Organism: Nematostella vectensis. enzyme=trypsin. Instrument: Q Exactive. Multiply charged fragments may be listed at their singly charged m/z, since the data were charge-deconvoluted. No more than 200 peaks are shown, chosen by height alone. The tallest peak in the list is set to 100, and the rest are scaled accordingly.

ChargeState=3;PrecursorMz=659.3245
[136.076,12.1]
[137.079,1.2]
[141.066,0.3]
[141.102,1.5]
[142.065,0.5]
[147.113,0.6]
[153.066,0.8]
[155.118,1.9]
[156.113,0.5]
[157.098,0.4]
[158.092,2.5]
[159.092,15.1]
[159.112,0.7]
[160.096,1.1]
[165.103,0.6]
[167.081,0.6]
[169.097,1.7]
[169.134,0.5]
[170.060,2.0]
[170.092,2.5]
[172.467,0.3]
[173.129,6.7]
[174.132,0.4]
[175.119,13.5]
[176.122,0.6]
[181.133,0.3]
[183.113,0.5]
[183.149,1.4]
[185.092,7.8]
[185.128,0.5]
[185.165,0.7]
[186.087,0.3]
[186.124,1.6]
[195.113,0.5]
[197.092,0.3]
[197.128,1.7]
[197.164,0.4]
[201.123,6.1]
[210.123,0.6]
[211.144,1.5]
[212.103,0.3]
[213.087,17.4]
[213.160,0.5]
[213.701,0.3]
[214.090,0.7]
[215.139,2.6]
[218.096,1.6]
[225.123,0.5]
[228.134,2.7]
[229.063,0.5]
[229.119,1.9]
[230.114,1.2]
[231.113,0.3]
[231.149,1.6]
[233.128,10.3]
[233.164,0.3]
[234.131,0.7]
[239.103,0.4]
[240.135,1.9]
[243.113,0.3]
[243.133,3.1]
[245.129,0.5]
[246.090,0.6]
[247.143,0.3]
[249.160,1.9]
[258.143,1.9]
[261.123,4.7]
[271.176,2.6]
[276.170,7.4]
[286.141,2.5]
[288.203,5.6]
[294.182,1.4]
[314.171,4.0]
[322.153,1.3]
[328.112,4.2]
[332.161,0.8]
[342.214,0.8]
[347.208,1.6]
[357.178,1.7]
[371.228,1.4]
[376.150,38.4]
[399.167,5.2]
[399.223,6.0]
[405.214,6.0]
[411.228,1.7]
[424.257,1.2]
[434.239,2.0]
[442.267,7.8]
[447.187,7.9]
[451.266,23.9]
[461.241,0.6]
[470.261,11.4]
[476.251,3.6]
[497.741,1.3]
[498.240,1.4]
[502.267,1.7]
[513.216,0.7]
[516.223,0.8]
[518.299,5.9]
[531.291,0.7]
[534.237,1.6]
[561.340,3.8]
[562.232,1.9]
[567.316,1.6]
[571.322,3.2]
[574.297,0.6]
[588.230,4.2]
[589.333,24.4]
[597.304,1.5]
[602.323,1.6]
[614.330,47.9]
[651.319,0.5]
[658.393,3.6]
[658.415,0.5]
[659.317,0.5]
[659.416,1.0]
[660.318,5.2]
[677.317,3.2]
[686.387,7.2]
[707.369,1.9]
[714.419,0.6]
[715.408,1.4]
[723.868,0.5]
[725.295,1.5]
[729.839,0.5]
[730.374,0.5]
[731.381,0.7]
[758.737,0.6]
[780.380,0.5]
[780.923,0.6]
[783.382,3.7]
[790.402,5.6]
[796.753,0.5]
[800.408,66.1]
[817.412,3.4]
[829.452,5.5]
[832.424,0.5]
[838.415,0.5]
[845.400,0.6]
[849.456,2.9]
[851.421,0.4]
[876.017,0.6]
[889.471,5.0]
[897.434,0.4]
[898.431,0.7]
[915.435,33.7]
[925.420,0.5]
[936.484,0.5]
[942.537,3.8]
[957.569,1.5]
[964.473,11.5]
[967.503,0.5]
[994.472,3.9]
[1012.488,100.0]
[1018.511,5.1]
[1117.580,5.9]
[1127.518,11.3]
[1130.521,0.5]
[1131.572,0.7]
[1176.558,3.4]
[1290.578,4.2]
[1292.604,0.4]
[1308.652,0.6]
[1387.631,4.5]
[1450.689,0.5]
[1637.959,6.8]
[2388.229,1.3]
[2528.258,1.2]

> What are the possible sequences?
FKELAPYDPDWYYIR, 0.99

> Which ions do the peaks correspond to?
y1 at 175.119; y2 at 288.203; y3 at 451.266; y4 at 614.330; y5 at 800.408; y6 at 915.435; y7 at 1012.488; y8 at 1127.518; y9 at 1290.578; y10 at 1387.631; y11++ at 729.839; b2 at 276.170; b3 at 405.214; b4 at 518.299; b5 at 589.333; b6 at 686.387; b7 at 849.456; b8 at 964.473; b10 at 1176.558; y1-NH3 at 158.092; y2-NH3 at 271.176; y3-NH3 at 434.239; y4-NH3 at 597.304; y5-NH3 at 783.382; y7-H2O at 994.472; y7-H2O++ at 497.741; b5-H2O at 571.322; b7-NH3 at 832.424; a5 at 561.340; a6 at 658.393; a8 at 936.484; internal-AP-CO at 141.102; internal-AP at 169.097; internal-DP-CO at 185.092; internal-LA at 185.128; internal-DP at 213.087; internal-EL-CO at 215.139; internal-EL-H2O at 225.123; internal-PY-CO at 233.128; internal-KE-H2O at 240.135; internal-EL at 243.133; internal-KE at 258.143; internal-PY at 261.123; internal-ELA at 314.171; internal-DPD at 328.112; internal-APY at 332.161; internal-KEL at 371.228; internal-PYD at 376.150; internal-PDW at 399.167; internal-KELA at 442.267; internal-APYD at 447.187; internal-WYY at 513.216; internal-PDWY at 562.232; internal-PYDPD at 588.230; internal-PDWYY at 725.295; immonium Y at 136.076; immonium W at 159.092; immonium Y M+1 at 137.079; immonium W M+1 at 160.096; y1 M+1 at 176.122; internal-DP M+1 at 214.090; internal-PY-CO M+1 at 234.131; y7-H2O++ M+1 at 498.240

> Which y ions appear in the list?
y1, y2, y3, y4, y5, y6, y7, y8, y9, y10 and y11.

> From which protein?
40S ribosomal protein S19 (NEMVEDRAFT_v1g172396, A7SN77), residues 43 to 57.

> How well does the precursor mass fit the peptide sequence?
Calculation gives m/z 659.3245, hence an error of 0.0 ppm.

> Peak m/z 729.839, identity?
The ion at m/z 729.839 is y11++, corresponding to the last 11 residues (APYDPDWYYIR), charge 2+.